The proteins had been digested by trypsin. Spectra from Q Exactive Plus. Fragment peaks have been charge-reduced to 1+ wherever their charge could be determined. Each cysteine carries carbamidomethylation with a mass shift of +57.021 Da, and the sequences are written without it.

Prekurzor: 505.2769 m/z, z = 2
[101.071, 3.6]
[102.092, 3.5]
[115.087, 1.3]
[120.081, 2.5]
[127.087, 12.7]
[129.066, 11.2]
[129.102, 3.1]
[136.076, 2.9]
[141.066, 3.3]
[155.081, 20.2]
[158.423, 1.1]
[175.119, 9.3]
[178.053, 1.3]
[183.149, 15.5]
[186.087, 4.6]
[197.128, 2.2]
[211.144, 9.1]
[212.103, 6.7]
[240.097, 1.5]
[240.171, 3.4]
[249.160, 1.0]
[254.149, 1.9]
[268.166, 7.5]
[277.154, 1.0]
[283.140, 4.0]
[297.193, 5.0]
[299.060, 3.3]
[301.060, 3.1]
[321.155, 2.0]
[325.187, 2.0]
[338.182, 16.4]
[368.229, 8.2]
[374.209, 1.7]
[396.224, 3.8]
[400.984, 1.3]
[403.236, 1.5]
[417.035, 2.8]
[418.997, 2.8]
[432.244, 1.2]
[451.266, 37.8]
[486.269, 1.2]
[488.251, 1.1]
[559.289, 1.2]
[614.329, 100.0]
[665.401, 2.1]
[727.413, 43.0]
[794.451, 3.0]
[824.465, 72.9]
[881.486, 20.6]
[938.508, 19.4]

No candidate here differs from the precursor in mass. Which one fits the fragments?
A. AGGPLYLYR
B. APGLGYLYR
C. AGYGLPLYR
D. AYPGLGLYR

AGGPLYLYR, option A. Matched fragment ions of the b and y series: 13 for A, 7 for B, 7 for C and 5 for D.

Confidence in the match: 0.99
Interpreted peaks: 101.071 (a2); 127.087 (internal-GP-CO); 129.066 (b2); 136.076 (imm Y); 155.081 (internal-GP); 175.119 (y1); 183.149 (internal-PL-CO); 186.087 (b3); 211.144 (internal-PL); 212.103 (internal-GGP); 249.160 (internal-LY-CO); 268.166 (internal-GPL); 277.154 (internal-LY); 283.140 (b4); 321.155 (y2-NH3); 325.187 (internal-GGPL); 338.182 (y2); 368.229 (a5); 374.209 (internal-PLY); 396.224 (b5); 451.266 (y3); 559.289 (b6); 614.329 (y4); 727.413 (y5); 824.465 (y6); 881.486 (y7); 938.508 (y8)